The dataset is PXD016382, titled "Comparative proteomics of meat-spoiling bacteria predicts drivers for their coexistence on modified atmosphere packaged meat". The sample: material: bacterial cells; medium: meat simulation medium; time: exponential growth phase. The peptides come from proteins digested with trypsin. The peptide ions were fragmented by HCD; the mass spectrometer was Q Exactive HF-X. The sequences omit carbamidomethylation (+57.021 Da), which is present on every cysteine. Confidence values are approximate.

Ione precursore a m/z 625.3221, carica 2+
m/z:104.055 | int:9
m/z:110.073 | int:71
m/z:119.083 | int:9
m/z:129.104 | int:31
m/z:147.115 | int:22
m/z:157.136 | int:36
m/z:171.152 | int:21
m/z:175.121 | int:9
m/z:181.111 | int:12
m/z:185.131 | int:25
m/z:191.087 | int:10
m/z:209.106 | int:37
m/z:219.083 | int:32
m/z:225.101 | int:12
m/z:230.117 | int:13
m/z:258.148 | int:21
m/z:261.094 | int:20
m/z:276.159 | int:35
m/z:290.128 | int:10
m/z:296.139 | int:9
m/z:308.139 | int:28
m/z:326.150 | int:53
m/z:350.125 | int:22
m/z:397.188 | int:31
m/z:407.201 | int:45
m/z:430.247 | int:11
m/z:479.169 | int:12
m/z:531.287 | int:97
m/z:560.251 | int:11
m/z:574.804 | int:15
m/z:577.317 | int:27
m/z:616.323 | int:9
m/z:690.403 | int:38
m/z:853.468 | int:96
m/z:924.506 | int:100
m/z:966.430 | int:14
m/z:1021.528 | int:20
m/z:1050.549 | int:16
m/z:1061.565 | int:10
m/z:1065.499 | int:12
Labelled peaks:
mz,ion
175.12,y1 +R
430.25,y4 +TGP
577.32,y5 +F
690.40,y6 +L
853.47,y7 +Y
924.51,y8 +A
1061.57,y9 +H
531.29,y9++
574.80,y10++ +S
326.15,b3 +TSH
397.19,b4 +A
560.25,b5 +Y
308.14,b3-H2O
616.32,prec-H2O++
181.11,int(HA-CO)
209.11,int(HA)
225.10,int(SH)
296.14,int(SHA)
110.07,imm H
Candidate sequences:
* TSHAYLFTGPR (0.90)
Modified residues: none
Formula: C57H84N16O16
Mass error: +3.6 ppm
Matched intensity: 61%
Neutral mass: 1248.630 Da
Order not shown by the fragments: T8-P10